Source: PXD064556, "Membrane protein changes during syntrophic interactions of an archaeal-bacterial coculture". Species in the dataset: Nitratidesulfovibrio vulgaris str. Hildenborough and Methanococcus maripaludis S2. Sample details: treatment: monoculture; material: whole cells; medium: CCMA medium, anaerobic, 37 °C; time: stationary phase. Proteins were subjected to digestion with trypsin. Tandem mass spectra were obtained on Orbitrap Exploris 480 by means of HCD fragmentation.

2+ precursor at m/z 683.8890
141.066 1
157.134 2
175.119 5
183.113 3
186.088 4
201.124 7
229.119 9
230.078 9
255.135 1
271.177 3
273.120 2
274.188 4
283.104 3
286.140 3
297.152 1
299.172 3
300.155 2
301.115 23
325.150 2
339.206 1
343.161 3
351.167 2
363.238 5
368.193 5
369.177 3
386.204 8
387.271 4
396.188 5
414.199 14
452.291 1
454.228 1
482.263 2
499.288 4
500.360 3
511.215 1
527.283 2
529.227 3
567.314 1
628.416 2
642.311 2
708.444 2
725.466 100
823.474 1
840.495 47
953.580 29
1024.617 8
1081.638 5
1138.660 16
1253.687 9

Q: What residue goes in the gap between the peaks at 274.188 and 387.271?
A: With a residue mass of 113.084, leucine or isoleucine (L/I) matches the gap of 113.083.

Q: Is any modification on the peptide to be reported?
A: No, there is none to report.

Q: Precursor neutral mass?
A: Applying (m/z − 1.00728) × 2 yields 1365.763 Da.

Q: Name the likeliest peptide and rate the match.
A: LDGGAIDPQLIVR
Estimated confidence: near certain

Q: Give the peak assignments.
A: 175.119 = y1, 186.088 = internal-GGA, 201.124 = a2, 229.119 = b2, 230.078 = internal-DGG, 274.188 = y2, 286.140 = b3, 299.172 = internal-GGAI, 300.155 = internal-AID, 301.115 = internal-DGGA, 325.150 = b4-H2O, 343.161 = b4, 363.238 = y6^2, 386.204 = a5, 387.271 = y3, 396.188 = b5-H2O, 414.199 = b5, 452.291 = internal-PQLI, 454.228 = internal-IDPQ, 499.288 = a6, 500.360 = y4, 527.283 = b6, 628.416 = y5, 642.311 = b7, 708.444 = y6-NH3, 725.466 = y6, 823.474 = y7-NH3, 840.495 = y7, 953.580 = y8, 1024.617 = y9, 1081.638 = y10, 1138.660 = y11, 1253.687 = y12

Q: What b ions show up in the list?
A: b2, b3, b4, b5, b6 and b7.

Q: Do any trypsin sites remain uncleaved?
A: The peptide contains none.

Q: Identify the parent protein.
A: Elongation factor 1-alpha (tuf, Q6LXI1, Methanococcus maripaludis), residues 29 to 41.

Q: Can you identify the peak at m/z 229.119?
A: m/z 229.119: b2, the first 2 residues (LD), charge 1+.